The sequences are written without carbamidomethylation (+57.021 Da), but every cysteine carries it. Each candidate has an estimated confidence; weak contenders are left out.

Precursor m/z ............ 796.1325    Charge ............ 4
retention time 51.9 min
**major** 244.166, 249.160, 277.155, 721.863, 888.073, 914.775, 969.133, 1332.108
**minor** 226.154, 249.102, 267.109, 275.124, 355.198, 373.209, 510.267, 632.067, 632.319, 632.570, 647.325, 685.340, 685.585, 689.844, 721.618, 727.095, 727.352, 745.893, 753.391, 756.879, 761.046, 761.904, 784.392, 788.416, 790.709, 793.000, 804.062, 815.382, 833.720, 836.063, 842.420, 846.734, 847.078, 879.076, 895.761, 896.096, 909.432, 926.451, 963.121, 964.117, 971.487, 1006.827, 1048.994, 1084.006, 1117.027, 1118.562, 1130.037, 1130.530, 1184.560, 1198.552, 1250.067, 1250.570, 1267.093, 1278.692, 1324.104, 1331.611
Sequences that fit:
  YLYGFEEYCRSANIQFRTVHHHEPK - 0.90
Elemental formula: C144H205N41O40S
Calculated mass: 3180.4988 Da
Mass error: +0.7 ppm
Intensity explained: 53%
Protein: AT-rich interactive domain-containing protein 4A (ARID4A, P29374)
Position in protein: 392-416
Taxon: Homo sapiens
Precursor neutral mass: 3180.501 Da
Assignments: 244.166 y2, 373.209 y3, 510.267 y4, 647.325 y5, 784.392 y6, 846.734 y20+++, 895.761 y21+++, 914.775 y22+++, 969.133 y23+++, 727.095 y23++++, 1006.827 y24+++, 277.155 b2, 226.154 y2-H2O, 355.198 y3-H2O, 249.160 a2, 267.109 int. HE, 275.124 int. HH, 727.352 y23++++ 13C, 896.096 y21+++ 13C

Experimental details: Taxon: Homo sapiens. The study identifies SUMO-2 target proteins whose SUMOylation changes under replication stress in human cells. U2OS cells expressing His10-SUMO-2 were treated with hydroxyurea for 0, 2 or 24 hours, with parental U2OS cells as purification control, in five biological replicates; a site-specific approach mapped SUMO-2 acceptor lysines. The sample: strain: U2OS; treatment: untreated; time: 0 h; extract: His10-SUMO-2 conjugate purification (denaturing). The digestion used trypsin. Spectra were acquired by HCD fragmentation.